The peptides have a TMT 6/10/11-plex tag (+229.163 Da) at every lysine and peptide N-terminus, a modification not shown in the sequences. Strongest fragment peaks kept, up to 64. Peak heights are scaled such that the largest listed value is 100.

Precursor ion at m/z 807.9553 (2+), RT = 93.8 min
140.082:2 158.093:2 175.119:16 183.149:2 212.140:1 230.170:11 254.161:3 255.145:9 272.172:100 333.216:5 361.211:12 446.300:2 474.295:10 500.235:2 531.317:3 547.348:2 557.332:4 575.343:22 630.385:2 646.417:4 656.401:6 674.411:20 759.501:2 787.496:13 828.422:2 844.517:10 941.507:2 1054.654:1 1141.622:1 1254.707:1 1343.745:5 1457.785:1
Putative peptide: MLTVLGPISSDPR
Confidence: 99%
Mods: only the fixed ones
Molecular formula: C68[13C]4H124N17[15N]O21S
Precursor error: -3.3 ppm
Cleavages seen: 9 of 12
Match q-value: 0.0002
From protein: Short stop, isoform H (shot, A1Z9J3)
Species: Drosophila melanogaster
Observed mass: 1613.896 Da
Identified fragments: 175.12 y1; 272.17 y2; 828.42 y8; 941.51 y9; 1141.62 y11; 1254.71 y12; 361.21 b1; 474.30 b2; 575.34 b3; 674.41 b4; 787.50 b5; 844.52 b6; 1054.65 b8; 1343.75 b11; 158.09 y1-NH3; 254.16 y2-H2O; 255.15 y2-NH3; 557.33 b3-H2O; 656.40 b4-H2O; 333.22 a1; 446.30 a2; 547.35 a3; 646.42 a4; 759.50 a5; 500.24 int PISSD; 230.17 intact tag

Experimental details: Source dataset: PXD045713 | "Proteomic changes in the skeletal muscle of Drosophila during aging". The sample comes from Drosophila melanogaster. The study asks how the skeletal muscle proteome of Drosophila changes with age, as part of work on the ubiquitin-conjugating enzyme UBE2D/eff in proteostasis. Thoraces from young (1-week) and old (8-week) male w1118 flies (5 biological replicates each) were TMT-labelled, pooled and fractionated, so every run holds all samples. Sample conditions: run type: fraction series; strain: w1118; material: thorax (skeletal muscle), male; mixed conditions: age 1 week and 8 weeks; fraction: 14. Cleavage enzyme: trypsin. The fragmentation method was HCD, and the measurements were made on Orbitrap Fusion.